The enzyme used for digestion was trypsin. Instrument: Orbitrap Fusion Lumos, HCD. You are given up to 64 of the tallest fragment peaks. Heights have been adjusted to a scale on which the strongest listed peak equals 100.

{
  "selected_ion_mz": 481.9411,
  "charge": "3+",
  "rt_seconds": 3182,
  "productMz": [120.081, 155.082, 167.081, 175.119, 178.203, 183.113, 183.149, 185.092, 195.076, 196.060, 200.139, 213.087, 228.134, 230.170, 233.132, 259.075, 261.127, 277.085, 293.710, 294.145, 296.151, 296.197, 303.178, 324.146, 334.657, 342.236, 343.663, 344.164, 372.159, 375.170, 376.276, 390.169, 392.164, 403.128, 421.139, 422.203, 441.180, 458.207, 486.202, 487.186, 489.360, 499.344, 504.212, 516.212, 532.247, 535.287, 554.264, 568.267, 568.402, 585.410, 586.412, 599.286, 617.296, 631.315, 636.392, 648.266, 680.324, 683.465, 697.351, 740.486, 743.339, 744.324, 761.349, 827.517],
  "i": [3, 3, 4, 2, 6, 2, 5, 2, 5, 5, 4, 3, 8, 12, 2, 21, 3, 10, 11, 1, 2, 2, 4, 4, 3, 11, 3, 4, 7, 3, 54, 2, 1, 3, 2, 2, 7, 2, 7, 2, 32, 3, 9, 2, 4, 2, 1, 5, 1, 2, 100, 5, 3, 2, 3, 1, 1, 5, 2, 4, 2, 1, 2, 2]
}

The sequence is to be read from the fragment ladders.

A precursor at m/z 481.9411 with charge 3+ means a neutral mass of 1442.801 Da.

From the C-terminus, the y series, with water plus one proton (19.018) as its origin:
y1 376.276: +357.258 = K(+229.16)
y2 489.360: +113.084 = L/I
y3 586.412: +97.052 = P
y4 683.465: +97.053 = P
y5 740.486: +57.021 = G
y6 827.517: +87.031 = S
Taking the last y ion from MH+ leaves 616.29 = an unresolved gap

b ladder, read from the N-terminal end, beginning with a proton (1.007):
b2 277.085: +276.078 = maybe E + M(+15.99); order not shown
b3 390.169: +113.084 = L/I
b4 504.212: +114.043 = N
b5 617.296: +113.084 = L/I
b7 761.349: +144.053 = maybe G + S; order not shown

Partial sequence: <gap 276.078>LNLSGPPLK(+229.16). Each L may be isoleucine.

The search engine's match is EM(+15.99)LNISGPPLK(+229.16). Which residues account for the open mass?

276.078 Da is EM(+15.99), whose residues add up to 276.078.
The peptide's calculated mass is 1442.801 Da.

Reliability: confident, 99%
Peak labels: 155.082 internal-GP, 200.139 internal-LN-28, 213.087 b_2-64, 228.134 internal-LN, 230.170 cleaved tag, 233.132 internal-M(+15.99)L-28, 259.075 b_2-18, 261.127 internal-M(+15.99)L, 277.085 b_2, 293.710 y_3^2, 342.236 y_4^2, 372.159 b_3-18, 375.170 internal-M(+15.99)LN, 376.276 y_1, 390.169 b_3, 486.202 b_4-18, 487.186 b_4-17, 489.360 y_2, 504.212 b_4, 568.402 y_3-18, 586.412 y_3, 599.286 b_5-18, 617.296 b_5, 683.465 y_4, 697.351 b_7-64, 740.486 y_5, 743.339 b_7-18, 744.324 b_7-17, 761.349 b_7, 827.517 y_6